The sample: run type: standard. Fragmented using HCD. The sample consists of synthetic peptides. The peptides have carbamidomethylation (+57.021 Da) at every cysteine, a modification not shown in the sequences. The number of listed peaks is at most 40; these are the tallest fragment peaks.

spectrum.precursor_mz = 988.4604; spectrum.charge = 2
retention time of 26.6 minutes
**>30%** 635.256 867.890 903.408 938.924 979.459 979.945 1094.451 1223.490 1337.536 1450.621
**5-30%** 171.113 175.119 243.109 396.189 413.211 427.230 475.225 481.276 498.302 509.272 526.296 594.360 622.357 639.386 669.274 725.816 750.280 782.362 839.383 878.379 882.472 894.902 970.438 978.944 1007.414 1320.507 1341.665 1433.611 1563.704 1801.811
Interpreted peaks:
  175.119 y1
  475.225 y4
  635.256 y5
  750.280 y6
  878.379 y7
  1007.414 y8
  1094.451 y9
  1223.490 y10
  1337.536 y11
  669.274 y11++
  1450.621 y12
  725.816 y12++
  1563.704 y13
  782.362 y13++
  839.383 y14++
  867.890 y15++
  903.408 y16++
  938.924 y17++
  171.113 b2
  413.211 b5
  526.296 b6
  639.386 b7
  882.472 b9
  1341.665 b13
  1801.811 b17
  1320.507 y11-NH3
  1433.611 y12-NH3
  894.902 y16-NH3++
  396.189 b5-NH3
  509.272 b6-NH3
  622.357 b7-NH3
  498.302 a6
  979.459 precursor-H2O++
  979.945 precursor-NH3++
  243.109 AGN internal
Leading candidate: VAAGNLLNESEKDCGQDR
Estimated confidence: high, 99%
Other contenders: -
Modified residues: only the fixed ones
Monoisotopic mass: 1974.9065 Da
Bonds covered: 15 of 17